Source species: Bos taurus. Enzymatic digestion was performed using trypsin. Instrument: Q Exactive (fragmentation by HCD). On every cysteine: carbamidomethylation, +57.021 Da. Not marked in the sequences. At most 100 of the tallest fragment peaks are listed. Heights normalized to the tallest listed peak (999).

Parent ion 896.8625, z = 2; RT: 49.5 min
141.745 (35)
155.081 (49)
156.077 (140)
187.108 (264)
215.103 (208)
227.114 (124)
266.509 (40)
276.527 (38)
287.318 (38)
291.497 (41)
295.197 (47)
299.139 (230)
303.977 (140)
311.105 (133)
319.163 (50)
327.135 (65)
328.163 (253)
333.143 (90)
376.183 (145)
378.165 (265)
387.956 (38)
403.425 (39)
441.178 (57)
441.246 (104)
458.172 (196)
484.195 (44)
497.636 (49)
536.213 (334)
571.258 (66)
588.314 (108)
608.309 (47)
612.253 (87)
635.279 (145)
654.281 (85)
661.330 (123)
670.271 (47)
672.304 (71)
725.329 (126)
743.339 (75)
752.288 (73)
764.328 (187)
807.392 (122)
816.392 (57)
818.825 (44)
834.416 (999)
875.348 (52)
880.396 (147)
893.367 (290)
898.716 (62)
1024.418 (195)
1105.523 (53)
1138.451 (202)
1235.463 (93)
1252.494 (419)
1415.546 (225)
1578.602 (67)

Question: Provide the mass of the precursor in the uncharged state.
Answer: 1791.710 Da, where the mass equals 2 times (m/z − 1.00728).

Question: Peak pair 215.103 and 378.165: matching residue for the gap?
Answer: Delta = 163.062; match: tyrosine (Y) (residue mass 163.063).

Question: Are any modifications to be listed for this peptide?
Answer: No.

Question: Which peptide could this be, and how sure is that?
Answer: DVYYNNMEEVCGGDK
Confidence in the match: almost certain, 99%

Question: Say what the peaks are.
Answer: y11 = 1252.494, y5 = 536.213, y8 = 893.367, b3 = 378.165, a2 = 187.108, internal-YY-28 = 299.139, y12 = 1415.546, b2 = 215.103, y10 = 1138.451, y9 = 1024.418, y7 = 764.328, y4 = 376.183, y6 = 635.279, y11-17 = 1235.463, b6-17 = 752.288, y13 = 1578.602, internal-YY = 327.135, internal-YYN = 441.178, y8-18 = 875.348, y3 = 319.163

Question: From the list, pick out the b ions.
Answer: b2 and b3.

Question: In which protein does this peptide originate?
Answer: Atlastin GTPase 3 (ATL3, A0AAA9TZB6), residues 442 to 456.

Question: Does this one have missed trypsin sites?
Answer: The peptide contains none.